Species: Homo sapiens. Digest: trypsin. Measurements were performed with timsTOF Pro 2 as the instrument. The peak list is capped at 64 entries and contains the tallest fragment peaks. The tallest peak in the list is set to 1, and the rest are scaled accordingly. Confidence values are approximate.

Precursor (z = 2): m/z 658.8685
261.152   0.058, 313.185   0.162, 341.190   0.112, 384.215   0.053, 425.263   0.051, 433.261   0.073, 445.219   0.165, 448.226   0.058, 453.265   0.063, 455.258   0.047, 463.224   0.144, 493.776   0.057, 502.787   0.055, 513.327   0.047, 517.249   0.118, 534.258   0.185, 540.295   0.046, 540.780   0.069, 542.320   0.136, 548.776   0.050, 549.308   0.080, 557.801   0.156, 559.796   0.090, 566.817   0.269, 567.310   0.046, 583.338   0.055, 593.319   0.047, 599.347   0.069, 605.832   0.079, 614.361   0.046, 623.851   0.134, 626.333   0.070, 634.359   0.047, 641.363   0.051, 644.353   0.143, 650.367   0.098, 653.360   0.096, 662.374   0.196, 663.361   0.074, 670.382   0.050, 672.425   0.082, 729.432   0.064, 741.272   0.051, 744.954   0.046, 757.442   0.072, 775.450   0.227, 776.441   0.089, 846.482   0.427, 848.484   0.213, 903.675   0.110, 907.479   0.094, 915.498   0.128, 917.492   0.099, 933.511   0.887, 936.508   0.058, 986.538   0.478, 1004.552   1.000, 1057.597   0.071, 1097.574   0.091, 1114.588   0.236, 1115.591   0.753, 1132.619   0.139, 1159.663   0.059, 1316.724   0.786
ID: ALQASALKAW(+15.99)GGK
Confidence: 0.65
Other possibilities: something else - 0.35
Precursor neutral mass: 1315.722 Da
Fragment assignments: 261.152 (y3 +GGK); 463.224 (y4 +W(+15.99)); 534.258 (y5 +A); 662.374 (y6 +K); 775.450 (y7 +L); 846.482 (y8 +A); 933.511 (y9 +S); 1004.552 (y10 +A); 502.787 (y10(2+)); 1132.619 (y11 +Q); 566.817 (y11(2+)); 313.185 (b3 +ALQ); 445.219 (y4-H2O); 517.249 (y5-NH3); 915.498 (y9-H2O); 986.538 (y10-H2O); 493.776 (y10-H2O(2+)); 1114.588 (y11-H2O); 1115.591 (y11-NH3); 557.801 (y11-H2O(2+)); 650.367 (precursor-NH3(2+)); 1316.724 (precursor)